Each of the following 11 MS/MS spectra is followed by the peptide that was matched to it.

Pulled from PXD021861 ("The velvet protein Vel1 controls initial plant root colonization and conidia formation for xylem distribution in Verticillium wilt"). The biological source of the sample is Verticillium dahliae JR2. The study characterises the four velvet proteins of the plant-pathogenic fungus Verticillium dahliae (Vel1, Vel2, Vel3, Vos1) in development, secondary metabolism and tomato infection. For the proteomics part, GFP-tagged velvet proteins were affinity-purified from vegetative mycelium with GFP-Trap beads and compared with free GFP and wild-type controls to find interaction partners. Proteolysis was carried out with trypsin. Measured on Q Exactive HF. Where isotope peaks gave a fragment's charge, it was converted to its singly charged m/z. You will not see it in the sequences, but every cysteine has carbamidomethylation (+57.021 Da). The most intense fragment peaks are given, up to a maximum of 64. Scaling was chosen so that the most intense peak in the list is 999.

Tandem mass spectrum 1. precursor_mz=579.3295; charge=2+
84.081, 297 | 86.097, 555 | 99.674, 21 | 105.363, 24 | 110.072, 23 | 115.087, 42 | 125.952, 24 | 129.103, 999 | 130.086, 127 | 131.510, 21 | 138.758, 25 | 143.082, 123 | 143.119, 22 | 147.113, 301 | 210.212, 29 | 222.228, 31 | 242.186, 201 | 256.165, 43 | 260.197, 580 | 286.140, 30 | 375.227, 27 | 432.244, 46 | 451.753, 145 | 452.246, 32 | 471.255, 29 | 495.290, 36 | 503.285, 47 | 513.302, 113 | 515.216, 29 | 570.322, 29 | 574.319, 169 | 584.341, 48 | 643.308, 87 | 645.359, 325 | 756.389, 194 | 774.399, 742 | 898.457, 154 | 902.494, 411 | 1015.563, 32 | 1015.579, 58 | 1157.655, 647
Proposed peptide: AAIKEAAAGDLK, high
Ion assignments:
84.081, 297 (K-NH3 immonium) | 86.097, 555 (L/I immonium) | 99.674, 21 (none) | 105.363, 24 (none) | 110.072, 23 (none) | 115.087, 42 (a2+) | 125.952, 24 (none) | 129.103, 999 (y1-H2O+) | 130.086, 127 (y1-NH3+) | 131.510, 21 (none) | 138.758, 25 (none) | 143.082, 123 (b2+) | 143.119, 22 (none) | 147.113, 301 (y1+) | 210.212, 29 (none) | 222.228, 31 (none) | 242.186, 201 (y2-H2O+) | 256.165, 43 (b3+) | 260.197, 580 (y2+) | 286.140, 30 (int(GDL)) | 375.227, 27 (y3+) | 432.244, 46 (y4+) | 451.753, 145 (y9++) | 452.246, 32 (none) | 471.255, 29 (none) | 495.290, 36 (b5-H2O+) | 503.285, 47 (y5+) | 513.302, 113 (b5+) | 515.216, 29 (none) | 570.322, 29 (precursor-H2O++) | 574.319, 169 (y6+) | 584.341, 48 (b6+) | 643.308, 87 (none) | 645.359, 325 (y7+) | 756.389, 194 (y8-H2O+) | 774.399, 742 (y8+) | 898.457, 154 (b10+) | 902.494, 411 (y9+) | 1015.563, 32 (none) | 1015.579, 58 (y10+) | 1157.655, 647 (precursor+)

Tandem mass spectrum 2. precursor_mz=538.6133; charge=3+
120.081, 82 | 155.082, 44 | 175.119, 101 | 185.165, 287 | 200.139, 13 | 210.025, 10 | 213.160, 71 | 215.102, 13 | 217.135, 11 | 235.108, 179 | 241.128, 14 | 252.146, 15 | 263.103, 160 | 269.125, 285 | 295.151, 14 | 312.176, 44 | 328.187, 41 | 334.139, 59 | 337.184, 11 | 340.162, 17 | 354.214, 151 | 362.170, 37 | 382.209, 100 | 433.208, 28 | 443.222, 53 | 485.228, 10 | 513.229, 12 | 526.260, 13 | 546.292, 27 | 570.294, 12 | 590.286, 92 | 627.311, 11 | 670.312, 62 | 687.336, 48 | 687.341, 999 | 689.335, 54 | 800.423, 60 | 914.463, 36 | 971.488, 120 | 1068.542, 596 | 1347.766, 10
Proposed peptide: IVDFAPGNIPFMHR, high
Ion assignments:
120.081, 82 (F immonium) | 155.082, 44 (int(PG)) | 175.119, 101 (y1+) | 185.165, 287 (a2+) | 200.139, 13 (none) | 210.025, 10 (none) | 213.160, 71 (b2+) | 215.102, 13 (int(VD)) | 217.135, 11 (none) | 235.108, 179 (int(DF-CO)) | 241.128, 14 (none) | 252.146, 15 (none) | 263.103, 160 (int(DF)) | 269.125, 285 (int(PGN)) | 295.151, 14 (y2-NH3+) | 312.176, 44 (y2+) | 328.187, 41 (b3+) | 334.139, 59 (int(DFA)) | 337.184, 11 (none) | 340.162, 17 (int(APGN)) | 354.214, 151 (none) | 362.170, 37 (int(VDF)) | 382.209, 100 (int(PGNI)) | 433.208, 28 (int(VDFA)) | 443.222, 53 (y3+) | 485.228, 10 (none) | 513.229, 12 (int(PFMH)) | 526.260, 13 (y9-NH3++) | 546.292, 27 (b5+) | 570.294, 12 (y10++) | 590.286, 92 (y4+) | 627.311, 11 (none) | 670.312, 62 (y5-NH3+) | 687.336, 48 (none) | 687.341, 999 (y5+) | 689.335, 54 (none) | 800.423, 60 (y6+) | 914.463, 36 (y7+) | 971.488, 120 (y8+) | 1068.542, 596 (y9+) | 1347.766, 10 (none)

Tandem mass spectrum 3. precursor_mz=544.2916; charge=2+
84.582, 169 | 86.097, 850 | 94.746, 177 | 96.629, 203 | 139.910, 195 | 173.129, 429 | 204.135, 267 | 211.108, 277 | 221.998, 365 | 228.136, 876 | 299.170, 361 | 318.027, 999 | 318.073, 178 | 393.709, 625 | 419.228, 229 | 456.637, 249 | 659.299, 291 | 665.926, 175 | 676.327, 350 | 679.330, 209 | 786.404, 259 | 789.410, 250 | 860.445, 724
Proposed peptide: LNALQESQGK, high
Ion assignments:
84.582, 169 (none) | 86.097, 850 (L/I immonium) | 94.746, 177 (none) | 96.629, 203 (none) | 139.910, 195 (none) | 173.129, 429 (none) | 204.135, 267 (y2+) | 211.108, 277 (b2-NH3+) | 221.998, 365 (none) | 228.136, 876 (b2+) | 299.170, 361 (b3+) | 318.027, 999 (none) | 318.073, 178 (none) | 393.709, 625 (none) | 419.228, 229 (y4+) | 456.637, 249 (none) | 659.299, 291 (y6-NH3+) | 665.926, 175 (none) | 676.327, 350 (y6+) | 679.330, 209 (none) | 786.404, 259 (none) | 789.410, 250 (y7+) | 860.445, 724 (y8+)

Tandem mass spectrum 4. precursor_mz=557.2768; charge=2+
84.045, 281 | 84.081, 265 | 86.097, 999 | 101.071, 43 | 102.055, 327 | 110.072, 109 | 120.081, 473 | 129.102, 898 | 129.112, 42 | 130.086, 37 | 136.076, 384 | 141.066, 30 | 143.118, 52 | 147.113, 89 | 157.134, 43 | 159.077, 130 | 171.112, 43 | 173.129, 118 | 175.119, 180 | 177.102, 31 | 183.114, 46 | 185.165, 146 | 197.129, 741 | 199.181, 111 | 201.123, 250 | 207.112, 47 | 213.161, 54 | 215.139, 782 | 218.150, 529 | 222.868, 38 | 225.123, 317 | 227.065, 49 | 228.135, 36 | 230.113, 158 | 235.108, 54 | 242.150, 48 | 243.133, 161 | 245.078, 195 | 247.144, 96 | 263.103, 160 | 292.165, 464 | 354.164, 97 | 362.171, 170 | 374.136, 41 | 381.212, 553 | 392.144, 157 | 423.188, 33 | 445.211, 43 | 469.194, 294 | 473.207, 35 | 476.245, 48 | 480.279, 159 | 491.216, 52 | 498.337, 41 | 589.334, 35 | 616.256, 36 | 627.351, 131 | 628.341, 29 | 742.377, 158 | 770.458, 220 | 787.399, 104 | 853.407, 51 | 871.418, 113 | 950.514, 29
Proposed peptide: ELEDFVYKA, high
Ion assignments:
84.045, 281 (E-H2O immonium) | 84.081, 265 (K-NH3 immonium) | 86.097, 999 (L/I immonium) | 101.071, 43 (none) | 102.055, 327 (a1+) | 110.072, 109 (none) | 120.081, 473 (F immonium) | 129.102, 898 (none) | 129.112, 42 (none) | 130.086, 37 (none) | 136.076, 384 (Y immonium) | 141.066, 30 (none) | 143.118, 52 (none) | 147.113, 89 (none) | 157.134, 43 (none) | 159.077, 130 (none) | 171.112, 43 (none) | 173.129, 118 (none) | 175.119, 180 (none) | 177.102, 31 (none) | 183.114, 46 (none) | 185.165, 146 (none) | 197.129, 741 (none) | 199.181, 111 (none) | 201.123, 250 (y2-NH3+) | 207.112, 47 (none) | 213.161, 54 (none) | 215.139, 782 (a2+) | 218.150, 529 (y2+) | 222.868, 38 (none) | 225.123, 317 (b2-H2O+) | 227.065, 49 (int(ED-H2O)) | 228.135, 36 (none) | 230.113, 158 (none) | 235.108, 54 (int(DF-CO)) | 242.150, 48 (none) | 243.133, 161 (b2+) | 245.078, 195 (int(ED)) | 247.144, 96 (int(FV)) | 263.103, 160 (int(DF)) | 292.165, 464 (int(YK)) | 354.164, 97 (b3-H2O+) | 362.171, 170 (int(DFV)) | 374.136, 41 (int(EDF-H2O)) | 381.212, 553 (y3+) | 392.144, 157 (int(EDF)) | 423.188, 33 (none) | 445.211, 43 (none) | 469.194, 294 (b4-H2O+) | 473.207, 35 (none) | 476.245, 48 (none) | 480.279, 159 (y4+) | 491.216, 52 (int(EDFV)) | 498.337, 41 (none) | 589.334, 35 (none) | 616.256, 36 (b5-H2O+) | 627.351, 131 (y5+) | 628.341, 29 (none) | 742.377, 158 (y6+) | 770.458, 220 (none) | 787.399, 104 (none) | 853.407, 51 (y7-H2O+) | 871.418, 113 (y7+) | 950.514, 29 (none)

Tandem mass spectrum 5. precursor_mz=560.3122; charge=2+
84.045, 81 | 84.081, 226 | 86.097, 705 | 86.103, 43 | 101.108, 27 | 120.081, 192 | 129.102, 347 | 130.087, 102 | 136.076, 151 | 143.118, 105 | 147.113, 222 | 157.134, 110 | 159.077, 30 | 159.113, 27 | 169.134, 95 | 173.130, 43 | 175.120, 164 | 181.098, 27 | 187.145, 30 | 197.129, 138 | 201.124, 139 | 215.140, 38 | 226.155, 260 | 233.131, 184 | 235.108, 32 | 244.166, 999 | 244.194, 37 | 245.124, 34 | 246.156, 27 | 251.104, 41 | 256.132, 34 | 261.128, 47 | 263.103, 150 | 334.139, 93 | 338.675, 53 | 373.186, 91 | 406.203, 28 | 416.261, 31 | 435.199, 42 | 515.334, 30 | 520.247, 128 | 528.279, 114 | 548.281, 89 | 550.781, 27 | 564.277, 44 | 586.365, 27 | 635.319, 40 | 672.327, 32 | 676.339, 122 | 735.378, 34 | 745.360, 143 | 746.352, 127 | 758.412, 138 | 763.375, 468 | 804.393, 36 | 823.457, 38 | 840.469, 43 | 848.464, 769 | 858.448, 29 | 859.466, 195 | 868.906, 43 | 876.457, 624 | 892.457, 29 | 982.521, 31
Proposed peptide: RDYLQSLPK, high
Ion assignments:
84.045, 81 (Q-NH3 immonium) | 84.081, 226 (K-NH3 immonium) | 86.097, 705 (L/I immonium) | 86.103, 43 (none) | 101.108, 27 (K immonium) | 120.081, 192 (none) | 129.102, 347 (y1-H2O+) | 130.087, 102 (y1-NH3+) | 136.076, 151 (Y immonium) | 143.118, 105 (none) | 147.113, 222 (y1+) | 157.134, 110 (none) | 159.077, 30 (none) | 159.113, 27 (none) | 169.134, 95 (none) | 173.130, 43 (int(SL-CO)) | 175.120, 164 (none) | 181.098, 27 (none) | 187.145, 30 (none) | 197.129, 138 (none) | 201.124, 139 (int(SL)) | 215.140, 38 (none) | 226.155, 260 (y2-H2O+) | 233.131, 184 (none) | 235.108, 32 (none) | 244.166, 999 (y2+) | 244.194, 37 (none) | 245.124, 34 (none) | 246.156, 27 (none) | 251.104, 41 (none) | 256.132, 34 (none) | 261.128, 47 (none) | 263.103, 150 (none) | 334.139, 93 (none) | 338.675, 53 (b5++) | 373.186, 91 (b6-H2O++) | 406.203, 28 (none) | 416.261, 31 (none) | 435.199, 42 (b3+) | 515.334, 30 (none) | 520.247, 128 (none) | 528.279, 114 (none) | 548.281, 89 (b4+) | 550.781, 27 (none) | 564.277, 44 (none) | 586.365, 27 (none) | 635.319, 40 (none) | 672.327, 32 (none) | 676.339, 122 (b5+) | 735.378, 34 (a6+) | 745.360, 143 (b6-H2O+) | 746.352, 127 (b6-NH3+) | 758.412, 138 (none) | 763.375, 468 (b6+) | 804.393, 36 (none) | 823.457, 38 (none) | 840.469, 43 (none) | 848.464, 769 (a7+) | 858.448, 29 (b7-H2O+) | 859.466, 195 (none) | 868.906, 43 (none) | 876.457, 624 (b7+) | 892.457, 29 (none) | 982.521, 31 (none)

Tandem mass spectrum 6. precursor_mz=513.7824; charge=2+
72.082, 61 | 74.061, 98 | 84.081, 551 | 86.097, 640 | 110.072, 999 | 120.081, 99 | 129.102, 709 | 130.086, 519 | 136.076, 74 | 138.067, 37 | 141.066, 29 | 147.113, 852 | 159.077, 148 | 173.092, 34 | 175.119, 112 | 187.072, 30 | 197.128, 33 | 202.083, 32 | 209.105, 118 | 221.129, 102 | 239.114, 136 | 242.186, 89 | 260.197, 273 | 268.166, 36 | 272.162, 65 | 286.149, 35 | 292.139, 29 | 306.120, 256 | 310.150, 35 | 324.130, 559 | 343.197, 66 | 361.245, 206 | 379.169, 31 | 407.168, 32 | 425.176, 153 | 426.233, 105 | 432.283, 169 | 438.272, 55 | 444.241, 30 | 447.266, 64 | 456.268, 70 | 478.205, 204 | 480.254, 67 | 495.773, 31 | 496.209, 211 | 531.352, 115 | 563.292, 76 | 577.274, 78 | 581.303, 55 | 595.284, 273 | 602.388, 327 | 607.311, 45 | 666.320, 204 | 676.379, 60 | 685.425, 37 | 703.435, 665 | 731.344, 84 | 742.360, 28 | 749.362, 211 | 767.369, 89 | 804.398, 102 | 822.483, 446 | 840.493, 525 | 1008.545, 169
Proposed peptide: DAHTAVATLK, high
Ion assignments:
72.082, 61 (V immonium) | 74.061, 98 (T immonium) | 84.081, 551 (K-NH3 immonium) | 86.097, 640 (L/I immonium) | 110.072, 999 (H immonium) | 120.081, 99 (none) | 129.102, 709 (y1-H2O+) | 130.086, 519 (y1-NH3+) | 136.076, 74 (none) | 138.067, 37 (none) | 141.066, 29 (none) | 147.113, 852 (y1+) | 159.077, 148 (a2+) | 173.092, 34 (int(TA)) | 175.119, 112 (none) | 187.072, 30 (b2+) | 197.128, 33 (none) | 202.083, 32 (none) | 209.105, 118 (int(AH)) | 221.129, 102 (none) | 239.114, 136 (int(HT)) | 242.186, 89 (y2-H2O+) | 260.197, 273 (y2+) | 268.166, 36 (none) | 272.162, 65 (int(TAV)) | 286.149, 35 (none) | 292.139, 29 (int(AHT-H2O)) | 306.120, 256 (b3-H2O+) | 310.150, 35 (int(AHT)) | 324.130, 559 (b3+) | 343.197, 66 (int(TAVA)) | 361.245, 206 (y3+) | 379.169, 31 (none) | 407.168, 32 (b4-H2O+) | 425.176, 153 (b4+) | 426.233, 105 (none) | 432.283, 169 (y4+) | 438.272, 55 (none) | 444.241, 30 (none) | 447.266, 64 (y9-H2O++) | 456.268, 70 (y9++) | 478.205, 204 (b5-H2O+) | 480.254, 67 (none) | 495.773, 31 (none) | 496.209, 211 (none) | 531.352, 115 (y5+) | 563.292, 76 (none) | 577.274, 78 (b6-H2O+) | 581.303, 55 (none) | 595.284, 273 (b6+) | 602.388, 327 (y6+) | 607.311, 45 (none) | 666.320, 204 (b7+) | 676.379, 60 (none) | 685.425, 37 (y7-H2O+) | 703.435, 665 (y7+) | 731.344, 84 (none) | 742.360, 28 (none) | 749.362, 211 (b8-H2O+) | 767.369, 89 (b8+) | 804.398, 102 (none) | 822.483, 446 (y8-H2O+) | 840.493, 525 (y8+) | 1008.545, 169 (none)

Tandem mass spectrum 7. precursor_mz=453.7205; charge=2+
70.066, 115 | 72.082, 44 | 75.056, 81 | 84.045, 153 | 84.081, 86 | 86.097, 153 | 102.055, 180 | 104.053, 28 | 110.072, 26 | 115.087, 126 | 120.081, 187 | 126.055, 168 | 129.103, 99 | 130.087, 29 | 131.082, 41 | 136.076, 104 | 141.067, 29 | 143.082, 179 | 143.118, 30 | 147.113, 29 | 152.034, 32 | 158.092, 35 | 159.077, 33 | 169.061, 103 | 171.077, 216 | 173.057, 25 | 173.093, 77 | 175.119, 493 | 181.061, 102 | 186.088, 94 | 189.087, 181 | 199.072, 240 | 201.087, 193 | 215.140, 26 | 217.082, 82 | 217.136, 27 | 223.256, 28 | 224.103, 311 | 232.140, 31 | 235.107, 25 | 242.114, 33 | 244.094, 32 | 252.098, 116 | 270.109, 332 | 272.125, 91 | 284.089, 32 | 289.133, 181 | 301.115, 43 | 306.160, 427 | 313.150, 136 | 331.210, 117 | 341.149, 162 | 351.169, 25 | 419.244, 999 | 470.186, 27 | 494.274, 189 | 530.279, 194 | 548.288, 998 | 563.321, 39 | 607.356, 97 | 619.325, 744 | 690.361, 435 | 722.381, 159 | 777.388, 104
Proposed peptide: ESAAEIMR, high
Ion assignments:
70.066, 115 (none) | 72.082, 44 (none) | 75.056, 81 (none) | 84.045, 153 (E-H2O immonium) | 84.081, 86 (none) | 86.097, 153 (L/I immonium) | 102.055, 180 (a1+) | 104.053, 28 (M immonium) | 110.072, 26 (none) | 115.087, 126 (int(AA-CO)) | 120.081, 187 (none) | 126.055, 168 (none) | 129.103, 99 (none) | 130.087, 29 (none) | 131.082, 41 (int(SA-CO)) | 136.076, 104 (none) | 141.067, 29 (int(SA-H2O)) | 143.082, 179 (int(AA)) | 143.118, 30 (none) | 147.113, 29 (none) | 152.034, 32 (none) | 158.092, 35 (y1-NH3+) | 159.077, 33 (int(SA)) | 169.061, 103 (none) | 171.077, 216 (none) | 173.057, 25 (none) | 173.093, 77 (int(AE-CO)) | 175.119, 493 (y1+) | 181.061, 102 (none) | 186.088, 94 (none) | 189.087, 181 (a2+) | 199.072, 240 (b2-H2O+) | 201.087, 193 (int(AE)) | 215.140, 26 (none) | 217.082, 82 (b2+) | 217.136, 27 (none) | 223.256, 28 (none) | 224.103, 311 (none) | 232.140, 31 (none) | 235.107, 25 (none) | 242.114, 33 (none) | 244.094, 32 (none) | 252.098, 116 (none) | 270.109, 332 (b3-H2O+) | 272.125, 91 (int(AAE)) | 284.089, 32 (none) | 289.133, 181 (y2-NH3+) | 301.115, 43 (none) | 306.160, 427 (y2+) | 313.150, 136 (none) | 331.210, 117 (none) | 341.149, 162 (b4-H2O+) | 351.169, 25 (none) | 419.244, 999 (y3+) | 470.186, 27 (b5-H2O+) | 494.274, 189 (none) | 530.279, 194 (y4-H2O+) | 548.288, 998 (y4+) | 563.321, 39 (none) | 607.356, 97 (none) | 619.325, 744 (y5+) | 690.361, 435 (y6+) | 722.381, 159 (none) | 777.388, 104 (y7+)

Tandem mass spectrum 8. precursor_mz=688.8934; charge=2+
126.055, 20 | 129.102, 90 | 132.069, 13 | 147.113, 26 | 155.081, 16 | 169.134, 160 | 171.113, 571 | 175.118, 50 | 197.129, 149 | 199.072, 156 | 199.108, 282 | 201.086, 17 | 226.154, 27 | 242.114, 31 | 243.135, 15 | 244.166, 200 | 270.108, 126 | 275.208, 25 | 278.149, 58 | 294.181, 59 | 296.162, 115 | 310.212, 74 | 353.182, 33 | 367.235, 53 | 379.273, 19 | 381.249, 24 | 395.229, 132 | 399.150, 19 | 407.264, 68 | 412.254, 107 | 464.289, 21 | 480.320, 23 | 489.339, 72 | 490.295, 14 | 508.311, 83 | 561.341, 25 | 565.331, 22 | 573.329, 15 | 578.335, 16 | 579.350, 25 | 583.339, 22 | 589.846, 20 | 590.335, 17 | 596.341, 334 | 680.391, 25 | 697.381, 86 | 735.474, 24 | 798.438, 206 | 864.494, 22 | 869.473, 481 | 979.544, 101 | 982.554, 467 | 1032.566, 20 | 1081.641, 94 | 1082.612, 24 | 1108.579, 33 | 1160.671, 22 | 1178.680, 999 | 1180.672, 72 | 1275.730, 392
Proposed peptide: TPPVIATTPSPAPK, high
Ion assignments:
126.055, 20 (none) | 129.102, 90 (y1-H2O+) | 132.069, 13 (none) | 147.113, 26 (y1+) | 155.081, 16 (none) | 169.134, 160 (int(PV-CO)) | 171.113, 571 (a2+) | 175.118, 50 (none) | 197.129, 149 (int(PV)) | 199.072, 156 (none) | 199.108, 282 (b2+) | 201.086, 17 (none) | 226.154, 27 (y2-H2O+) | 242.114, 31 (none) | 243.135, 15 (none) | 244.166, 200 (y2+) | 270.108, 126 (none) | 275.208, 25 (none) | 278.149, 58 (b3-H2O+) | 294.181, 59 (int(PPV)) | 296.162, 115 (b3+) | 310.212, 74 (int(PVI)) | 353.182, 33 (int(PSPA)) | 367.235, 53 (a4+) | 379.273, 19 (none) | 381.249, 24 (int(PVIA)) | 395.229, 132 (b4+) | 399.150, 19 (none) | 407.264, 68 (int(PPVI)) | 412.254, 107 (y4+) | 464.289, 21 (none) | 480.320, 23 (a5+) | 489.339, 72 (none) | 490.295, 14 (b5-H2O+) | 508.311, 83 (b5+) | 561.341, 25 (b6-H2O+) | 565.331, 22 (none) | 573.329, 15 (none) | 578.335, 16 (y6-H2O+) | 579.350, 25 (b6+) | 583.339, 22 (none) | 589.846, 20 (y12++) | 590.335, 17 (none) | 596.341, 334 (y6+) | 680.391, 25 (b7+) | 697.381, 86 (y7+) | 735.474, 24 (none) | 798.438, 206 (y8+) | 864.494, 22 (none) | 869.473, 481 (y9+) | 979.544, 101 (none) | 982.554, 467 (y10+) | 1032.566, 20 (none) | 1081.641, 94 (y11+) | 1082.612, 24 (none) | 1108.579, 33 (none) | 1160.671, 22 (y12-H2O+) | 1178.680, 999 (y12+) | 1180.672, 72 (none) | 1275.730, 392 (y13+)

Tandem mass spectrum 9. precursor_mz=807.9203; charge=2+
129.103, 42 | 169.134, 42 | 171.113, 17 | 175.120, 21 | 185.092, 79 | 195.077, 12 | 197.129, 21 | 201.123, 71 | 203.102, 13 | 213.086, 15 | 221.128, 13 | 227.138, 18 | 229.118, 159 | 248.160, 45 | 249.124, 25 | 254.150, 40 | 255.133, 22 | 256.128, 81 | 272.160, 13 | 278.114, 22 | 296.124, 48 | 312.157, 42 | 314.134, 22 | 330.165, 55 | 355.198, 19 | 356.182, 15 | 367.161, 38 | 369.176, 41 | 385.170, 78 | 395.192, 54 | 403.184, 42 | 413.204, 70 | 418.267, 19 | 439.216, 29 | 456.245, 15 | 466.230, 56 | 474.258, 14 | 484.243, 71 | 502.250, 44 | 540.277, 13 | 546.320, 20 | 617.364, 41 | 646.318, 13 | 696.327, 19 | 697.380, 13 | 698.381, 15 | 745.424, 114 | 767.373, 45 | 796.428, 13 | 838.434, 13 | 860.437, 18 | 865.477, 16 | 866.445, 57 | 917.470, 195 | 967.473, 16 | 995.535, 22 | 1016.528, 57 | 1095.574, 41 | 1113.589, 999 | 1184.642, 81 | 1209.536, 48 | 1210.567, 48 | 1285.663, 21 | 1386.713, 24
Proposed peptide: VETTAPVGDGAAQAVTK, high
Ion assignments:
129.103, 42 (y1-H2O+) | 169.134, 42 (int(PV-CO)) | 171.113, 17 (int(AV)) | 175.120, 21 (none) | 185.092, 79 (int(TT-H2O)) | 195.077, 12 (none) | 197.129, 21 (int(PV)) | 201.123, 71 (a2+) | 203.102, 13 (int(TT)) | 213.086, 15 (none) | 221.128, 13 (none) | 227.138, 18 (none) | 229.118, 159 (b2+) | 248.160, 45 (y2+) | 249.124, 25 (none) | 254.150, 40 (int(PVG)) | 255.133, 22 (none) | 256.128, 81 (none) | 272.160, 13 (int(AVT)) | 278.114, 22 (none) | 296.124, 48 (none) | 312.157, 42 (b3-H2O+) | 314.134, 22 (none) | 330.165, 55 (b3+) | 355.198, 19 (none) | 356.182, 15 (none) | 367.161, 38 (none) | 369.176, 41 (int(PVGD)) | 385.170, 78 (none) | 395.192, 54 (none) | 403.184, 42 (int(ETTA)) | 413.204, 70 (b4-H2O+) | 418.267, 19 (y4+) | 439.216, 29 (none) | 456.245, 15 (none) | 466.230, 56 (none) | 474.258, 14 (a5+) | 484.243, 71 (b5-H2O+) | 502.250, 44 (b5+) | 540.277, 13 (none) | 546.320, 20 (y5+) | 617.364, 41 (y6+) | 646.318, 13 (none) | 696.327, 19 (none) | 697.380, 13 (none) | 698.381, 15 (b7+) | 745.424, 114 (y8+) | 767.373, 45 (none) | 796.428, 13 (none) | 838.434, 13 (none) | 860.437, 18 (y9+) | 865.477, 16 (none) | 866.445, 57 (none) | 917.470, 195 (y10+) | 967.473, 16 (none) | 995.535, 22 (none) | 1016.528, 57 (y11+) | 1095.574, 41 (y12-H2O+) | 1113.589, 999 (y12+) | 1184.642, 81 (y13+) | 1209.536, 48 (none) | 1210.567, 48 (none) | 1285.663, 21 (y14+) | 1386.713, 24 (y15+)

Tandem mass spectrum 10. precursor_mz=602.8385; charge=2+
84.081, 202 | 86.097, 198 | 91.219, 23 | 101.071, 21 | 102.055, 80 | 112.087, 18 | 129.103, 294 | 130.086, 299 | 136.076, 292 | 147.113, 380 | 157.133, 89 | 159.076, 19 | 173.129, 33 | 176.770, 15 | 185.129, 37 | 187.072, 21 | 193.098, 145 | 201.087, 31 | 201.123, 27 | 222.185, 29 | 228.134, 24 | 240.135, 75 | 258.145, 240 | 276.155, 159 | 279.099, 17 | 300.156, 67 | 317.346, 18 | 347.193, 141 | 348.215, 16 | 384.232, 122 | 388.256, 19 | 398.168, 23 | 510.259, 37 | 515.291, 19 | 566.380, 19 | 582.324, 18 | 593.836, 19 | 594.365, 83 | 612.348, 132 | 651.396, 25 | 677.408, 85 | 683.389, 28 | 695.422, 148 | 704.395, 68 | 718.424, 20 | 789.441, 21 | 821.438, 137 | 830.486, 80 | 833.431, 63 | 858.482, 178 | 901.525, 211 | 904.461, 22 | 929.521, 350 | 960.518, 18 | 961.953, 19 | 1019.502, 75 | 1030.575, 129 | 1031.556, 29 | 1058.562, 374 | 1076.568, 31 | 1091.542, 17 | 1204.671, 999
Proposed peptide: LNRPLTYAEK, high
Ion assignments:
84.081, 202 (K-NH3 immonium) | 86.097, 198 (L/I immonium) | 91.219, 23 (none) | 101.071, 21 (none) | 102.055, 80 (E immonium) | 112.087, 18 (R-NH3 immonium) | 129.103, 294 (y1-H2O+) | 130.086, 299 (y1-NH3+) | 136.076, 292 (Y immonium) | 147.113, 380 (y1+) | 157.133, 89 (none) | 159.076, 19 (none) | 173.129, 33 (none) | 176.770, 15 (none) | 185.129, 37 (none) | 187.072, 21 (none) | 193.098, 145 (none) | 201.087, 31 (int(AE)) | 201.123, 27 (none) | 222.185, 29 (none) | 228.134, 24 (b2+) | 240.135, 75 (none) | 258.145, 240 (y2-H2O+) | 276.155, 159 (y2+) | 279.099, 17 (none) | 300.156, 67 (none) | 317.346, 18 (none) | 347.193, 141 (y3+) | 348.215, 16 (b6++) | 384.232, 122 (b3+) | 388.256, 19 (none) | 398.168, 23 (none) | 510.259, 37 (y4+) | 515.291, 19 (none) | 566.380, 19 (a5+) | 582.324, 18 (none) | 593.836, 19 (precursor-H2O++) | 594.365, 83 (b5+) | 612.348, 132 (none) | 651.396, 25 (none) | 677.408, 85 (b6-H2O+) | 683.389, 28 (none) | 695.422, 148 (b6+) | 704.395, 68 (none) | 718.424, 20 (none) | 789.441, 21 (none) | 821.438, 137 (y7+) | 830.486, 80 (a7+) | 833.431, 63 (none) | 858.482, 178 (b7+) | 901.525, 211 (a8+) | 904.461, 22 (none) | 929.521, 350 (b8+) | 960.518, 18 (y8-NH3+) | 961.953, 19 (none) | 1019.502, 75 (none) | 1030.575, 129 (none) | 1031.556, 29 (none) | 1058.562, 374 (b9+) | 1076.568, 31 (none) | 1091.542, 17 (none) | 1204.671, 999 (precursor+)

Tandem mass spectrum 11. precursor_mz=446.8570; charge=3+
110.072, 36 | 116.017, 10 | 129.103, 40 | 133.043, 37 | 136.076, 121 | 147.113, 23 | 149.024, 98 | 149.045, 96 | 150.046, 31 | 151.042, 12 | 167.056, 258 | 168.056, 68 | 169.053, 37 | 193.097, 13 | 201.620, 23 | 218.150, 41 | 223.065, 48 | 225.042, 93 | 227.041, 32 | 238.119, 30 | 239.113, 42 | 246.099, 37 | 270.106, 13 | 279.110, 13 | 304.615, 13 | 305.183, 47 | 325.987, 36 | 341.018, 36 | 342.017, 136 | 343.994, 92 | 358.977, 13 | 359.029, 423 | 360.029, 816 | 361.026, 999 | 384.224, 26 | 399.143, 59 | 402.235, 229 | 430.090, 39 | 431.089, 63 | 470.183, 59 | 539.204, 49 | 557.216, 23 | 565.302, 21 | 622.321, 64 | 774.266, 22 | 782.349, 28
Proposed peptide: HTCASCGYPSAK, high
Ion assignments:
110.072, 36 (H immonium) | 116.017, 10 (none) | 129.103, 40 (y1-H2O+) | 133.043, 37 (C(cam) immonium) | 136.076, 121 (Y immonium) | 147.113, 23 (y1+) | 149.024, 98 (none) | 149.045, 96 (none) | 150.046, 31 (none) | 151.042, 12 (none) | 167.056, 258 (none) | 168.056, 68 (none) | 169.053, 37 (none) | 193.097, 13 (none) | 201.620, 23 (y4++) | 218.150, 41 (y2+) | 223.065, 48 (none) | 225.042, 93 (none) | 227.041, 32 (none) | 238.119, 30 (none) | 239.113, 42 (b2+) | 246.099, 37 (none) | 270.106, 13 (b5-H2O++) | 279.110, 13 (b5++) | 304.615, 13 (none) | 305.183, 47 (y3+) | 325.987, 36 (none) | 341.018, 36 (none) | 342.017, 136 (none) | 343.994, 92 (none) | 358.977, 13 (none) | 359.029, 423 (none) | 360.029, 816 (none) | 361.026, 999 (none) | 384.224, 26 (y4-H2O+) | 399.143, 59 (b3+) | 402.235, 229 (y4+) | 430.090, 39 (none) | 431.089, 63 (none) | 470.183, 59 (b4+) | 539.204, 49 (b5-H2O+) | 557.216, 23 (b5+) | 565.302, 21 (y5+) | 622.321, 64 (y6+) | 774.266, 22 (b7+) | 782.349, 28 (y7+)